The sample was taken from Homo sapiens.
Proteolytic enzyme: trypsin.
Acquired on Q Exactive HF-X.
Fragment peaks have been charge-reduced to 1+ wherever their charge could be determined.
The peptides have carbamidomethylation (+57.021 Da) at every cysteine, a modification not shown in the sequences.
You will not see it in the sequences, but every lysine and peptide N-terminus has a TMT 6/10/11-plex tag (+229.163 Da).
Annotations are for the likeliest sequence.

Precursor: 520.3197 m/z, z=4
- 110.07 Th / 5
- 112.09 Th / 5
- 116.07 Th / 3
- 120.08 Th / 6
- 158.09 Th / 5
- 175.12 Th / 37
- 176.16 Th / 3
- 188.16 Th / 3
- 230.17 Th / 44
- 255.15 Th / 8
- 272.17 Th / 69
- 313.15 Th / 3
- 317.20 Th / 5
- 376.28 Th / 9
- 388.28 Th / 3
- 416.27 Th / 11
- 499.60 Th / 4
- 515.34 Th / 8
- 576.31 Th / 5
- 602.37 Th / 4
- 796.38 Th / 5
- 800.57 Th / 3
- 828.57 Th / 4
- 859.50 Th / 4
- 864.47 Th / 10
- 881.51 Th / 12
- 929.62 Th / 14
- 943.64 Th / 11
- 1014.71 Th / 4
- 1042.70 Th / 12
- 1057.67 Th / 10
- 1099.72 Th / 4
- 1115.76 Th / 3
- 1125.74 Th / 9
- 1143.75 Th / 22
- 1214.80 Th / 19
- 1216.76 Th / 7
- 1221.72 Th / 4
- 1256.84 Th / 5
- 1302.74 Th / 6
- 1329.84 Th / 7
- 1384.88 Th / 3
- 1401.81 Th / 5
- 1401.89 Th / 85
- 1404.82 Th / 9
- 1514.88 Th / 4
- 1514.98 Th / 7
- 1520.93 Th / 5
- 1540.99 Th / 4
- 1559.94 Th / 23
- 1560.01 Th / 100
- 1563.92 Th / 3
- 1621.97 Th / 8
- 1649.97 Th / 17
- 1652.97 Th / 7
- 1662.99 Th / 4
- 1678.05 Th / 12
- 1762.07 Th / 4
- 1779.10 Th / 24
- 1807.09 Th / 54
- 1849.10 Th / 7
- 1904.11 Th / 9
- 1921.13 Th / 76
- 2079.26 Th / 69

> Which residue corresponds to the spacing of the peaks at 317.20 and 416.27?
The residue matching the gap of 99.07 is valine (V), residue mass 99.07.

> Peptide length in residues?
Its length is 12 residues.

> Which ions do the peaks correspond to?
175.12 [y1 +R], 272.17 [y2 +P], 1214.80 [y6], 1563.92 [y9 +SFD], 1662.99 [y10 +V], 1762.07 [y11 +V], 317.20 [b1 +S], 416.27 [b2 +V], 515.34 [b3 +V], 602.37 [b4 +S], 864.47 [b6 +FD], 1221.72 [b7 +K], 1678.05 [b9 +VK], 1807.09 [b10 +E], 158.09 [y1-NH3], 255.15 [y2-NH3], 388.28 [a2], 1779.10 [a10], 929.62 [int(DKVK)], 943.64 [int(KVKE)], 112.09 [immonium R-NH3], 120.08 [immonium F], 230.17 [intact tag]

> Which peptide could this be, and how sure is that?
SVVSFDKVKEPR (high)

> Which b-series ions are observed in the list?
b1, b2, b3, b4, b6, b7, b9 and b10.

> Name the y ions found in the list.
y1, y2, y6, y9, y10 and y11.

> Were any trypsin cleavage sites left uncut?
The missed-cleavage count is 2, with no cut after K7 and K9.

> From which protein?
Scaffold attachment factor B1 (SAFB, Q15424), residues 601 to 612.